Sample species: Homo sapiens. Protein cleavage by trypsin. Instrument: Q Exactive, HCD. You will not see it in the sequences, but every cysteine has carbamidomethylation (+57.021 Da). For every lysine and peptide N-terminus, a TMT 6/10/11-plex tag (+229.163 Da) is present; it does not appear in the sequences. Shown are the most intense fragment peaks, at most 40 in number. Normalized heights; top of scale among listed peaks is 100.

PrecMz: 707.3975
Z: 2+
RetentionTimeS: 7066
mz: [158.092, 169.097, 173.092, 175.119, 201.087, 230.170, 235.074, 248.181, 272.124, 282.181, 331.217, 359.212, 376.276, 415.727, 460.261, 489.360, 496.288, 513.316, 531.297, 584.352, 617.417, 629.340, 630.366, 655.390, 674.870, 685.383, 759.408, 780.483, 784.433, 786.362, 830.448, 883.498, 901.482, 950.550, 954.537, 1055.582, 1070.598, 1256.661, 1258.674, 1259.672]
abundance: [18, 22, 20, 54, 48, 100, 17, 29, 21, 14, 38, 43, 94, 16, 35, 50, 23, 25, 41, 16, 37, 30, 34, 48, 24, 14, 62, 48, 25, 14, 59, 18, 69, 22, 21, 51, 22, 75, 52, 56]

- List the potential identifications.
  ETAVEAAPALGR 0.99

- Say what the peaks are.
  y_1 at 175.119, y_5 at 513.316, y_6 at 584.352, y_7 at 655.390, y_8 at 784.433, y_9 at 883.498, y_10 at 954.537, y_11 at 1055.582, b_1 at 359.212, b_2 at 460.261, b_3 at 531.297, b_4 at 630.366, b_5 at 759.408, b_6 at 830.448, b_7 at 901.482, y_1-NH3 at 158.092, y_5-NH3 at 496.288, a_1 at 331.217, internal AP at 169.097, internal TA at 173.092, internal EA at 201.087, internal EAA at 272.124, internal PAL at 282.181, intact tag at 230.170